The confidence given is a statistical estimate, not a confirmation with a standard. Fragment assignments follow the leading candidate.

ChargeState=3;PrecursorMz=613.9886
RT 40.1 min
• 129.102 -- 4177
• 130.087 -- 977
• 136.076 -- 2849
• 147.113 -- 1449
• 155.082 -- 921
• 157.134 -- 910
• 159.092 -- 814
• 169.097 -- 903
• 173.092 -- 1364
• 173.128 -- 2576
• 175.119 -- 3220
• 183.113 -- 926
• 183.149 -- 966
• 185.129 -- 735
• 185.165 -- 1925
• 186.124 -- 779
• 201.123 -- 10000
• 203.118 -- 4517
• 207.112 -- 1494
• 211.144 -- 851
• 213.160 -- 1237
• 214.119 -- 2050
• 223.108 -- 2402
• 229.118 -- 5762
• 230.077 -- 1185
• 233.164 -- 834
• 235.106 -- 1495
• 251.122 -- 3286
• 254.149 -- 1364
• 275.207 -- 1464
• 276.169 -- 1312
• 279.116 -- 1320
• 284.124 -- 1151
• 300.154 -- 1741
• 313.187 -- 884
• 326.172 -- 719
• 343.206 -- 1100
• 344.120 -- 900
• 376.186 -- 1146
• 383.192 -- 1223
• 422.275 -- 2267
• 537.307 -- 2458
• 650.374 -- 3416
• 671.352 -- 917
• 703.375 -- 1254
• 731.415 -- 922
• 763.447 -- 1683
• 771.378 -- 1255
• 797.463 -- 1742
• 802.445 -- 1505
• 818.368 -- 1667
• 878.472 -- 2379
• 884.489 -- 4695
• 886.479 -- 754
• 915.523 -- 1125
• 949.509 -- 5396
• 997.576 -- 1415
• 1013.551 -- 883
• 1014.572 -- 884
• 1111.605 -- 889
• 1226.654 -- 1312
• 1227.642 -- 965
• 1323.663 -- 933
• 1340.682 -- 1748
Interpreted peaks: 147.113 -> y1+ +K, 275.207 -> y2+ +K, 422.275 -> y3+ +F, 537.307 -> y4+ +D, 797.463 -> y6+ +FL, 884.489 -> y7+ +S, 997.576 -> y8+ +L, 1111.605 -> y9+ +N, 1226.654 -> y10+ +D, 1340.682 -> y11+ +N, 129.102 -> y1-H2O+, 130.087 -> y1-NH3+, 1323.663 -> y11-NH3+
First choice: VDATINDNLSFLDFKK, 0.99
Mods: none
Elemental formula: C83H130N20O27
Mass error: +1.4 ppm
Share of listed intensity explained: 22%
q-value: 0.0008
Measured neutral mass: 1838.944 Da
Order taken from the database: V1-I5, F11-L12

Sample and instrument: Digestion: trypsin. Which instrument? Q Exactive.